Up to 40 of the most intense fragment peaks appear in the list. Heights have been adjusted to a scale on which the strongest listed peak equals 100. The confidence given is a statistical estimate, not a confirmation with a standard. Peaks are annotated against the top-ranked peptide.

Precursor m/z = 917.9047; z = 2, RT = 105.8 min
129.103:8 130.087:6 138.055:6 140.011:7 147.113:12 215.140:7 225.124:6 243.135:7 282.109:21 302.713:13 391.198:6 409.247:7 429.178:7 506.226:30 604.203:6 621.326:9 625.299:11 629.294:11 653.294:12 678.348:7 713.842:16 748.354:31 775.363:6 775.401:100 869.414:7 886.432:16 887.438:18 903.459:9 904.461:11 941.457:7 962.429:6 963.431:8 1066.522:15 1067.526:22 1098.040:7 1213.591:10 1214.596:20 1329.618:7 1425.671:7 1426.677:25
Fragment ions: y1 at 147.113 | y3 at 409.247 | y5 at 621.326 | y6 at 678.348 | y7 at 775.401 | y8 at 903.459 | y9 at 1066.522 | y10 at 1213.591 | y12 at 1425.671 | b2 at 243.135 | y1-H2O at 129.103 | y1-NH3 at 130.087 | y8-NH3 at 886.432 | b2-H2O at 225.124 | b5-H2O at 604.203 | b8-H3PO4 at 962.429 | a2 at 215.140 | internal-PGPDYV at 629.294 | y8-NH3 isotope at 887.438
Match: ELS[Phospho]PDFYQPGPDYVK
Confidence: 99%
Modified residues: phosphorylation on S3; Calculated mass: 1833.7862 Da; Error: +4.7 ppm; Backbone bonds with an ion: 10 of 14; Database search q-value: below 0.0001; Protein: Junctophilin-1 (JPH1, Q9HDC5); Neutral mass: 1833.795 Da

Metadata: Organism: Homo sapiens. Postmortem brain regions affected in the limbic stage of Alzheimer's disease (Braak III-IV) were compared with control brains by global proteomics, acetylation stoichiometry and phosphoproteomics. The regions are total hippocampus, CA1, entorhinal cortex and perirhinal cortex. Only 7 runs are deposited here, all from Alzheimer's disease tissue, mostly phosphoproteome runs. Cryostat sections lysed in SDS/DTT, alkylated, ethanol precipitated; lysines chemically acetylated with NAS-d3 for global/acetylome, or Fe(III)-IMAC phosphopeptide enrichment; tryptic digestion; nanoLC C18 on Q Exactive HF-X, top20 or top15 DDA. Experimental condition: material: brain tissue, perirhinal cortex; clinical group: Alzheimer's disease (Braak stage III-IV); extract: Fe(III)-IMAC phosphopeptide enrichment. Enzymatic digestion was performed using trypsin. Peptides were fragmented with HCD.